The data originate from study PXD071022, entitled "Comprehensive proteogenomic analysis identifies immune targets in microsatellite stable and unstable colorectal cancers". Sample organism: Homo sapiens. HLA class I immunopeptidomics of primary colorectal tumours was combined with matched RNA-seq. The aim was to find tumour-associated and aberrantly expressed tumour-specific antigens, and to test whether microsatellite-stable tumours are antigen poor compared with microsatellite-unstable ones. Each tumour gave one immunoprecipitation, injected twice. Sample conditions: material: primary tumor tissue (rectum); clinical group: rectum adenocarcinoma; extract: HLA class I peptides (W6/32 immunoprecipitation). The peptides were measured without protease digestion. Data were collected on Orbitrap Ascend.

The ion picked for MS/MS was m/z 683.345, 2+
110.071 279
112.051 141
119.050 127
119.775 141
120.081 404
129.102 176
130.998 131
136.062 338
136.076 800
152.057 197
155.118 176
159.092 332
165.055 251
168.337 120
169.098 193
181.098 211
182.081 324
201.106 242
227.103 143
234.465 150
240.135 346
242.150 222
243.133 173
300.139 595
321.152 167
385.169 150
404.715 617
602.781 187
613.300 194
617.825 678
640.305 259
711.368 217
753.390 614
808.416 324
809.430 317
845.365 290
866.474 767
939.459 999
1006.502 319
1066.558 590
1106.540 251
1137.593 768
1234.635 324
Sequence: MPAAELLQDHQL (confidence 99%)
Modifications: none | Calculated monoisotopic mass: 1364.6758 Da | Explained intensity: 46% | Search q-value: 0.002 | From protein: Uncharacterized protein KIAA2013 (KIAA2013, Q8IYS2) | Location: 325-336 | Species: Homo sapiens
Fragment assignments: 110.071 -> Imm-H | 169.098 -> PA internal | 201.106 -> a2 | 240.135 -> PAA internal | 242.150 -> y2-18 | 243.133 -> y2-17 | 300.139 -> b3 | 613.300 -> b6 | 617.825 -> y11(2+) | 640.305 -> y5 | 753.390 -> y6 | 866.474 -> y7 | 1066.558 -> y9 | 1106.540 -> b10 | 1137.593 -> y10 | 1234.635 -> y11